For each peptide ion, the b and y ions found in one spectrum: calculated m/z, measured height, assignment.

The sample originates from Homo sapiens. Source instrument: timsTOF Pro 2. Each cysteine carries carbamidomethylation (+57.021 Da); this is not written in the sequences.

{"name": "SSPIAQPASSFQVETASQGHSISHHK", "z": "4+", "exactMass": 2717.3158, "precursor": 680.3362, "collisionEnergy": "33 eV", "mz_array": [284.172,385.208,456.245,508.263,515.763,559.279,584.304,645.321,708.379,709.842,752.394,759.376,823.406,839.426,896.940,902.459,940.456,983.972,1019.490,1030.518,1068.017,1073.526,1167.565,1188.587], "intensity_array": [80,23,65,46,53,63,54,73,44,100,39,51,55,28,54,24,40,28,29,40,51,44,47,14], "assignment": ["y2","b4","b5","y4","y9^2","y10^2","b6","y12^2","y6","y13^2","b8","y14^2","y15^2","b9","y16^2","y8","y17^2","y18^2","y19^2","y9","y20^2","b11","y22^2","y11"]}

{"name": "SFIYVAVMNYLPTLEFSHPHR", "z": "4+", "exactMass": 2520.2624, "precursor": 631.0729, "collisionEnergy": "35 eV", "mz_array": [312.178,409.231,511.255,511.762,546.290,562.286,610.324,610.812,633.322,667.354,681.361,780.390,780.429,871.428,909.433,1022.517,1123.564,1220.617], "intensity_array": [51,90,47,68,72,77,72,100,49,60,40,66,57,98,56,49,78,37], "assignment": ["y2","y3","b4","y8^2","y4","y9^2","b5","y10^2","y5","y11^2","b6","y6","b7","y14^2","y7","y8","y9","y10"]}

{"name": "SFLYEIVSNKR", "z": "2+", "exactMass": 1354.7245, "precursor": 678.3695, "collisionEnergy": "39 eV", "mz_array": [235.108,303.214,348.192,417.257,504.289,511.255,603.357,640.298,716.441,753.382,845.484,852.450,939.482,1008.547,1121.631], "intensity_array": [34,31,47,21,44,24,72,65,100,27,97,34,17,79,28], "assignment": ["b2","y2","b3","y3","y4","b4","y5","b5","y6","b6","y7","b7","b8","y8","y9"]}

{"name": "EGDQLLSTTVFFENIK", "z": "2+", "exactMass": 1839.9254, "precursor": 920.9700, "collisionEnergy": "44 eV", "mz_array": [374.240,430.157,503.282,543.241,650.351,656.325,743.357,797.419,844.405,896.488,997.535,1098.583,1185.615,1298.699], "intensity_array": [48,59,100,59,44,44,41,64,32,16,43,41,69,17], "assignment": ["y3","b4","y4","b5","y5","b6","b7","y6","b8","y7","y8","y9","y10","y11"]}

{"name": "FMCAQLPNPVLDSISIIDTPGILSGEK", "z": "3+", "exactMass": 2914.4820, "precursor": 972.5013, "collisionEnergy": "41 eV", "mz_array": [333.177,420.209,439.147,451.253,510.184,533.293,565.309,621.851,638.242,646.377,665.367,703.398,751.327,800.451,879.480,901.499,962.422,977.541,1016.526,1083.089,1129.610,1139.631,1158.543,1203.660,1239.178,1242.694,1271.628,1329.726,1386.654,1442.810,1473.687,1586.771], "intensity_array": [79,75,23,56,40,38,55,40,32,40,51,25,100,49,41,33,99,54,56,47,76,53,33,35,48,43,8,35,27,30,31,10], "assignment": ["y3","y4","b3","y9^2","b4","y5","y11^2","y12^2","b5","y6","y13^2","y7","b6","y8","y17^2","y9","b8","y19^2","y10","y21^2","y11","y22^2","b10","y23^2","y24^2","y12","b11","y13","b12","y14","b13","b14"]}

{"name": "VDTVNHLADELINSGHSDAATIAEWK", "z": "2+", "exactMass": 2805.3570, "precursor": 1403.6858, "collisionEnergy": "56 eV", "mz_array": [533.272,850.442,889.478,1004.505,1228.596,1285.617], "intensity_array": [75,61,29,31,100,46], "assignment": ["y4","b8","y8","y9","y11","y12"]}

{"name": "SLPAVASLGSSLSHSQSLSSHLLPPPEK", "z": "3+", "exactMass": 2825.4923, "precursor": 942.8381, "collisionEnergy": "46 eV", "mz_array": [298.176,468.282,470.261,567.314,609.348,626.351,680.398,739.435,796.456,970.520,972.513,1016.029,1017.573,1044.540,1104.605,1130.600,1144.598,1180.116,1227.653,1229.651,1265.169,1313.695], "intensity_array": [39,34,32,83,70,34,33,31,39,7,35,54,14,100,27,35,51,38,9,35,27,32], "assignment": ["b3","b5","y4","y5","y11^2","b7","y6","b8","b9","b11","y18^2","y19^2","y9","y20^2","y10","b23^2","y22^2","y23^2","b25^2","y24^2","y25^2","y26^2"]}